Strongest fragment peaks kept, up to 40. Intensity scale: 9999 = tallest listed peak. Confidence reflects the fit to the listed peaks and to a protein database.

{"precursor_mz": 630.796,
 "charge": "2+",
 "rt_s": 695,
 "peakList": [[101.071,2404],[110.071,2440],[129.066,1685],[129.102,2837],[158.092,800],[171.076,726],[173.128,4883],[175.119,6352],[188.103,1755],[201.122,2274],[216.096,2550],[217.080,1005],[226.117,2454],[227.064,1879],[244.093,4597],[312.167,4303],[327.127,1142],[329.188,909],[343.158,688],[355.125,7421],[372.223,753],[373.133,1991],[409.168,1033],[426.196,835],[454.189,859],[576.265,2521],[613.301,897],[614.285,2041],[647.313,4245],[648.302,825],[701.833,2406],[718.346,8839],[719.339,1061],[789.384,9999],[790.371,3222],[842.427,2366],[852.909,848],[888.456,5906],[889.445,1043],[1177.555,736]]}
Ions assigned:
101.071,immonium Q
158.092,y1-NH3
175.119,y1
216.096,DQ-CO internal
217.080,a2
227.064,b2-H2O
244.093,DQ internal
343.158,DQV internal
355.125,b3-H2O
373.133,b3
454.189,b4-H2O
576.265,y5
614.285,b6
647.313,y6
718.346,y7
789.384,y8
888.456,y9
Best candidate: EDQVAAASNAER
Confidence in the match: 0.99
Other candidates: -
Modifications: none
Calculated monoisotopic mass: 1259.5742 Da
Protein: Uncharacterized protein (MXAN_1263, Q1DCV3)
Organism: Myxococcus xanthus
Neutral mass: 1259.577 Da
Order not shown by the fragments: E1-Q3, S8-E11

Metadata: The sample material stems from Myxococcus xanthus DK 1622. Recorded for this sample: strain: DK1622 derivative. The proteins were cleaved with trypsin. Data acquired on Q Exactive.